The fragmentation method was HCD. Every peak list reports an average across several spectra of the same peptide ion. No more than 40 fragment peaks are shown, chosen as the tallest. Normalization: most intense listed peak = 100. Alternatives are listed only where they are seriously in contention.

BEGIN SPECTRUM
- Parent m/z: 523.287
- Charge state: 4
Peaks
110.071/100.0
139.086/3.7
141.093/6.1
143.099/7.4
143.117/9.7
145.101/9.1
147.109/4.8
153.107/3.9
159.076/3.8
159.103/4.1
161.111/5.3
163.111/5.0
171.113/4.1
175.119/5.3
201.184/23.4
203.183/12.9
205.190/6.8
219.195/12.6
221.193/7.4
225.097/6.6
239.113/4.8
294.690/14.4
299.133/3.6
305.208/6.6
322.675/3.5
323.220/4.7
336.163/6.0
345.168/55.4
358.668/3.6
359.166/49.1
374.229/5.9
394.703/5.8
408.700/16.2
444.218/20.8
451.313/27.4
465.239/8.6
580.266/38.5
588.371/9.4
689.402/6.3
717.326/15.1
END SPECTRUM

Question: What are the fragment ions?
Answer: 110.071 immonium H, 359.166 b3++, 580.266 b2, 451.313 y1, 444.218 b5++, 408.700 b4++, 717.326 b3, 294.690 y2++, 143.117 internal VA-CO, 588.371 y2, 465.239 b1, 305.208 cleaved tag, 239.113 internal TH, 171.113 internal VA, 159.076 internal GT

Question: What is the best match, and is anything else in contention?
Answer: [iTRAQ8plex]-C[Carbamidomethyl]DHVAVGTGTVTHK[iTRAQ8plex], 0.99